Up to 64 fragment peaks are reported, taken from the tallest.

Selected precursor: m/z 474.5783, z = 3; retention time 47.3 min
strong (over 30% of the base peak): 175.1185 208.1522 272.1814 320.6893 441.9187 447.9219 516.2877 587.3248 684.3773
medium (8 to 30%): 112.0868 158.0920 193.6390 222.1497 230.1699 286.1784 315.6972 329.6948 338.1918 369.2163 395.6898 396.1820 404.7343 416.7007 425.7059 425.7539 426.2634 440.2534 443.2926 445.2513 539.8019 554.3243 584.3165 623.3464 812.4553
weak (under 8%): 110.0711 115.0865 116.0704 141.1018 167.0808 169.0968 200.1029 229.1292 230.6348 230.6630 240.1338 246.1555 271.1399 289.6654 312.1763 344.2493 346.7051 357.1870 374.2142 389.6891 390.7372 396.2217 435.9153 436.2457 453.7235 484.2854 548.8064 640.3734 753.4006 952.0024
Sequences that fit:
1. [TMT6plex]-RGQS[Phospho]PAAAQAR 99%
Chemical formula: C52[13C]4H98N20[15N]O20P; Calculated mass: 1420.7139 Da; Bonds covered: 10 of 10; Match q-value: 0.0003; Protein's organism: Chlamydomonas reinhardtii
Identified fragments: b4-98^2 at 320.69; y7 at 684.38; parent-98^3 at 441.92; y1 at 175.12; y5 at 516.29; y6 at 587.32; b2^2 at 222.15; y4 at 445.25; b7-98^2 at 440.25; b6-98^2 at 404.73; b3^2 at 286.18; y1-17 at 158.09; b2 at 443.29; b9-98^2 at 539.80; b1^2 at 193.64; b3-17 at 554.32; immonium R-17 at 112.09; b2-17 at 426.26; b5-98^2 at 369.22; cleaved tag at 230.17; internal PA at 169.10; internal AQ at 200.10; y3 at 374.21; b6^2 at 453.72; b4-98 at 640.37; internal PAA at 240.13; y2-17 at 229.13; y2 at 246.16; y3-17 at 357.19; internal PA-28 at 141.10; internal AAQ at 271.14; y8-98 at 753.40

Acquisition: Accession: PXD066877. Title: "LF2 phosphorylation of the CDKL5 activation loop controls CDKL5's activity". The sample under study is from Chlamydomonas reinhardtii. Sample details: method: TMT 6-plex, Q Exactive Plus. Proteolysis: trypsin. Precursors were fragmented using HCD.